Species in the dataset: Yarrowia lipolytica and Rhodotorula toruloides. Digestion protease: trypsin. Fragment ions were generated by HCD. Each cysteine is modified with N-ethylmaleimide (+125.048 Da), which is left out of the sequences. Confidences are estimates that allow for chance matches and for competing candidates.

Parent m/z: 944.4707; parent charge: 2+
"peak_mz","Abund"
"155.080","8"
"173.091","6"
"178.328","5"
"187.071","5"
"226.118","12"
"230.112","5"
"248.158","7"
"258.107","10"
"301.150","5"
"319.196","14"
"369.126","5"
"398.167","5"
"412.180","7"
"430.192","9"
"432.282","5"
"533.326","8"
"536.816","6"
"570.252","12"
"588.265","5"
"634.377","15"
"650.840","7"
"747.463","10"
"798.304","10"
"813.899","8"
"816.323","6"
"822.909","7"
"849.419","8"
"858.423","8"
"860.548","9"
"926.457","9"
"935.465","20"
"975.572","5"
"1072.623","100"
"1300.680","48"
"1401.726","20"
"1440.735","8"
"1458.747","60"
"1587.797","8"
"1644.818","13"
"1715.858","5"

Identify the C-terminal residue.
Lysine (K).

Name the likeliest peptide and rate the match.
ATAGEGTCPDLLTTLATK (prob. 99%)

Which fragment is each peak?
ion	m/z
b2-H2O+	155.080
b2+	173.091
internal-GE	187.071
b3-H2O+	226.118
internal-TAG	230.112
y2+	248.158
internal-AGE	258.107
b4+	301.150
y3+	319.196
b5-H2O+	412.180
b5+	430.192
y4+	432.282
y5+	533.326
y10++	536.816
b7-H2O+	570.252
b7+	588.265
y6+	634.377
y11++	650.840
y7+	747.463
b8-H2O+	798.304
y15-H2O++	813.899
b8+	816.323
y15++	822.909
y16-H2O++	849.419
y16++	858.423
y8+	860.548
p-H2O++	935.465
y9+	975.572
y10+	1072.623
y11+	1300.680
y12+	1401.726
y13-H2O+	1440.735
y13+	1458.747
y14+	1587.797
y15+	1644.818
y16+	1715.858

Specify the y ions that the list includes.
y2, y3, y4, y5, y6, y7, y8, y9, y10, y11, y12, y13, y14, y15 and y16.

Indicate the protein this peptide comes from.
TFIID and SAGA subunit (AAT19DRAFT_13475, A0A2T0AEN7, Rhodotorula toruloides), residues 835 to 852 (shared; other genes: 2).

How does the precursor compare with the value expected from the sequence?
-1.4 ppm, based on a calculated m/z of 944.4720.